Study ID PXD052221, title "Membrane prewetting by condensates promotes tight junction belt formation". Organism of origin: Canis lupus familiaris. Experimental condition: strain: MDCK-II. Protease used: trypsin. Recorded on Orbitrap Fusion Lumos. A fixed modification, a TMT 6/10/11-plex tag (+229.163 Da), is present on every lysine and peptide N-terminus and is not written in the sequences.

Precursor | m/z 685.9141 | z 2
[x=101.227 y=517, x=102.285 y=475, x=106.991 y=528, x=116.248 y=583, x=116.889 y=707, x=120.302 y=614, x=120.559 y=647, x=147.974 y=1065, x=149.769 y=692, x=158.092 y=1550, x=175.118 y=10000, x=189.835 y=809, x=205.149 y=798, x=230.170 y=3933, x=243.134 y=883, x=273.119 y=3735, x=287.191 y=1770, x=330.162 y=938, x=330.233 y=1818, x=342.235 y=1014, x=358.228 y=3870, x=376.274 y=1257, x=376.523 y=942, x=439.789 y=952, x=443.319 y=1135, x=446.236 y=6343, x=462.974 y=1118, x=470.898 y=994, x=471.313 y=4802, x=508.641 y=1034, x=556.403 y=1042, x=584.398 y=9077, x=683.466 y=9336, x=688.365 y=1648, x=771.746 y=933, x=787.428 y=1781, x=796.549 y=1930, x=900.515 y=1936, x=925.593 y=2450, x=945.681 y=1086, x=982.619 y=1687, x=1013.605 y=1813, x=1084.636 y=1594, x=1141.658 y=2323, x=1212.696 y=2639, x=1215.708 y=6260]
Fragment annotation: 175.118: y1, 446.236: y4, 688.365: y6, 787.428: y7, 900.515: y8, 1013.605: y9, 1084.636: y10, 287.191: b1, 358.228: b2, 471.313: b3, 584.398: b4, 683.466: b5, 796.549: b6, 925.593: b7, 982.619: b8, 158.092: y1-NH3, 273.119: y2-NH3, 330.233: a2, 443.319: a3, 556.403: a4, 243.134: internal LE, 230.170: cleaved tag
What it could be: {"GALIVLEGVDR": 0.99}
Modified residues: only the fixed ones; Chemical formula: C58[13C]4H108N15[15N]O18; Theoretical neutral mass: 1369.8132 Da; Matched intensity: 72%; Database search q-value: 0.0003; From protein: Thymidylate kinase (DTYMK, A0A8P0TUD7); Location: 269-279; Species: Canis lupus; Precursor neutral mass: 1369.814 Da; Order not shown by the fragments: V9-D10